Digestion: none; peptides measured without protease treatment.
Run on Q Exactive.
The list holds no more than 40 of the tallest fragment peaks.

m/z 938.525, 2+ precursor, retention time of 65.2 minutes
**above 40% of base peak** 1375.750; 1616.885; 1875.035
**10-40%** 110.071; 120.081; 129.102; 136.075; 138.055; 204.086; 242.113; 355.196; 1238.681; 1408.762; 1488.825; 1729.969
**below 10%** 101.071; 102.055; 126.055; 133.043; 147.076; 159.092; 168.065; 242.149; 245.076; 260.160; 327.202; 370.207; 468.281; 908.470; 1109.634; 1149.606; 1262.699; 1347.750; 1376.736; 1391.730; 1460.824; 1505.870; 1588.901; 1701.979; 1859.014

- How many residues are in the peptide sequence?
  It has 15 residues.

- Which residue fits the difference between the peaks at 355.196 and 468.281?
  Taking the difference yields 113.085, in agreement with leucine or isoleucine (L/I), residue mass 113.084.

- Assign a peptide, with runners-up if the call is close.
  {"[Acetyl]-AQILPIRFQEHLQLQ": "99%"}

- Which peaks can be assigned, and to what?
  y1 +Q 147.08; y2 +L 260.16; y11 1408.76; b2 +[Acetyl]-AQ 242.11; b3 +I 355.20; b4 +L 468.28; b9 1109.63; b10 +E 1238.68; b11 +H 1375.75; b12 +L 1488.83; b13 +Q 1616.89; b14 +L 1729.97; y2-H2O 242.15; y3-H2O 370.21; y11-NH3 1391.73; a3 327.20; a11 1347.75; a12 1460.82; a14 1701.98; imm Q 101.07; imm E 102.06; imm H 110.07; imm F 120.08